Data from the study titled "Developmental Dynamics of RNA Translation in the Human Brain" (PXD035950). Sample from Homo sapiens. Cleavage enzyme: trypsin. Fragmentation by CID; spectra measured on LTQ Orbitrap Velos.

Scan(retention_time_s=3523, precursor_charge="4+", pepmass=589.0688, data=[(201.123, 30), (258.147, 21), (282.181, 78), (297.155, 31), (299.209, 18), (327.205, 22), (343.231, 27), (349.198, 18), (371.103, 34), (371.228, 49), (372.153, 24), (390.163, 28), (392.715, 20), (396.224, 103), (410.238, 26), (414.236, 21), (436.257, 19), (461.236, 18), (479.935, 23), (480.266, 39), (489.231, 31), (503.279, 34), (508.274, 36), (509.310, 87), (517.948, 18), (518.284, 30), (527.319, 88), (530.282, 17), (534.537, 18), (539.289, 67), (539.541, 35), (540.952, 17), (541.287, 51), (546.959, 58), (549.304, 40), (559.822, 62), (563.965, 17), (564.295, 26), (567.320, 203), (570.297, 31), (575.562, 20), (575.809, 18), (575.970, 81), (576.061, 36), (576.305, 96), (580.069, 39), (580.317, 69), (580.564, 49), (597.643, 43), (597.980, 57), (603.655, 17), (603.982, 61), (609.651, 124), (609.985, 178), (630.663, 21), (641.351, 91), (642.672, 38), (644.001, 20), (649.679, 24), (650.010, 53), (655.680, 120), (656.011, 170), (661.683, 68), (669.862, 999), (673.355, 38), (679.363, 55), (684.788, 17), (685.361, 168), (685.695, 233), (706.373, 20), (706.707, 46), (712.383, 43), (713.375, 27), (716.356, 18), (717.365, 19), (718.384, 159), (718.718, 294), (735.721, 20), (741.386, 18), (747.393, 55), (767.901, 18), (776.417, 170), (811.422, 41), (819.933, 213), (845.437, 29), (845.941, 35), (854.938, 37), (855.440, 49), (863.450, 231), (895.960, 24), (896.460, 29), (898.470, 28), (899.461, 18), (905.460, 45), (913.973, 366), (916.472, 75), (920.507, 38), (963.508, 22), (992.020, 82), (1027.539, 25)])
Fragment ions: 503.28 [y9++], 559.82 [y10++], 641.35 [y11++], 669.86 [y12++], 479.94 [y13+++], 776.42 [y14++], 517.95 [y14+++], 819.93 [y15++], 546.96 [y15+++], 863.45 [y16++], 575.97 [y16+++], 913.97 [y17++], 609.65 [y17+++], 963.51 [y18++], 642.67 [y18+++], 992.02 [y19++], 661.68 [y19+++], 1027.54 [y20++], 685.36 [y20+++], 718.38 [y21+++], 747.39 [y22+++], 201.12 [b2+], 371.23 [b4+], 527.32 [b6+], 916.47 [b10+], 767.90 [y14-NH3++], 811.42 [y15-NH3++], 854.94 [y16-NH3++], 905.46 [y17-NH3++], 282.18 [b3-H2O+], 410.24 [b5-H2O+], 509.31 [b6-H2O+], 898.47 [b10-H2O+], 343.23 [a4+], 258.15 [internal SVA], 327.21 [internal VAGV], 390.16 [internal TSSN], 480.27 [y13+++ isotope], 518.28 [y14+++ isotope], 576.31 [y16+++ isotope], 609.99 [y17+++ isotope], 685.70 [y20+++ isotope], 718.72 [y21+++ isotope], 855.44 [y16-NH3++ isotope]
Proposed peptide: ISVAGVTSSNVGYLAHAIHQ[+0.9840]VTK, probability 65%
Observed mass: 2352.246 Da